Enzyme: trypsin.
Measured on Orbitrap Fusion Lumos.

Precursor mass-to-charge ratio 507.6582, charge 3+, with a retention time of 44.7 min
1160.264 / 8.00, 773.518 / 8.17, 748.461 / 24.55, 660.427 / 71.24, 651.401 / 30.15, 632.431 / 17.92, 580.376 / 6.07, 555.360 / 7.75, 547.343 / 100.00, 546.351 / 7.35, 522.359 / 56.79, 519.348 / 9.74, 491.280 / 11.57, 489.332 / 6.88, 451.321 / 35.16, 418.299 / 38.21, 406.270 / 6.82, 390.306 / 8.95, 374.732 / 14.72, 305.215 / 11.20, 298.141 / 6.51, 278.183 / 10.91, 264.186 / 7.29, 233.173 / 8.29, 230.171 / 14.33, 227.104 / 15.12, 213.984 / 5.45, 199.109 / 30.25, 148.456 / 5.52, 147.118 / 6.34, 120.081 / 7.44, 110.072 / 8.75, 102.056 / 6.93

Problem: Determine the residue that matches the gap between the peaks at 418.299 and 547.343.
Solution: Difference 129.044, in line with glutamate (E) (residue mass 129.043).

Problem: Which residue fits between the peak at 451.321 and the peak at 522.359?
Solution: The distance between the peaks is 71.038, which fits the residue mass of alanine (A), 71.037.

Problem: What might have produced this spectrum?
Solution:
1. (tmtpro)-LELIPEAK(tmtpro), 99%

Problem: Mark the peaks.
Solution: 451.321 -> y1+; 522.359 -> y2+; 651.401 -> y3+; 748.461 -> y4+; 374.732 -> y4++; 418.299 -> b1+; 547.343 -> b2+; 660.427 -> b3+; 773.518 -> b4+; 390.306 -> a1+; 519.348 -> a2+; 632.431 -> a3+; 199.109 -> int PE-CO; 227.104 -> int PE; 298.141 -> int PEA; 102.056 -> immonium E; 305.215 -> intact tag

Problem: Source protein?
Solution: Volume-regulated anion channel subunit LRRC8D (Lrrc8d, Q8BGR2), residues 498 to 505.